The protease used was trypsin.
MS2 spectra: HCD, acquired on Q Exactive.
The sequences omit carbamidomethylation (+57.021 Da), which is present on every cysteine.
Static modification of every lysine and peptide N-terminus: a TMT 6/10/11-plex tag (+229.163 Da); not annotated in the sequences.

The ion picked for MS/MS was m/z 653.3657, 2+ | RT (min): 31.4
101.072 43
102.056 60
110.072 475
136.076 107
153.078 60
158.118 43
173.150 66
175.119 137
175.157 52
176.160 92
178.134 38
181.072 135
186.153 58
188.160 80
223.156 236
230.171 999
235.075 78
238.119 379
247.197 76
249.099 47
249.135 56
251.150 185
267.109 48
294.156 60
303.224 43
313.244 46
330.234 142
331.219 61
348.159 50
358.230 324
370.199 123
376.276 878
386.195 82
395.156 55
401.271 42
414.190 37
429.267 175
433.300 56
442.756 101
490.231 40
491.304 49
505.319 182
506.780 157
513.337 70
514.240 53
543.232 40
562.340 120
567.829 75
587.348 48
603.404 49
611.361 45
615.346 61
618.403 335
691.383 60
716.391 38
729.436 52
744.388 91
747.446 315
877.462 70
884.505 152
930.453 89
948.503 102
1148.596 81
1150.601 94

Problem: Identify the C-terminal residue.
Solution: Lysine (K).

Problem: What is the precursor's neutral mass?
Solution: Applying (m/z − 1.00728) × 2 yields 1304.717 Da.

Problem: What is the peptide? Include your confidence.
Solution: QAWEADK, probability 99%

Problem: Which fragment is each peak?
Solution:
ion	m/z
cleaved tag	230.171
y1	376.276
b1	358.230
b2	429.267
a1	330.234
y3	562.340
y6	948.503
b4	744.388
b6	930.453
y5	877.462
b3	615.346
Imm-E	102.056
y4	691.383
y2	491.304
a3	587.348
Imm-Q	101.072
a2	401.271
a4	716.391

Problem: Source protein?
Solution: Nebulin (Neb, A0A571BF58), residues 1990 to 1996.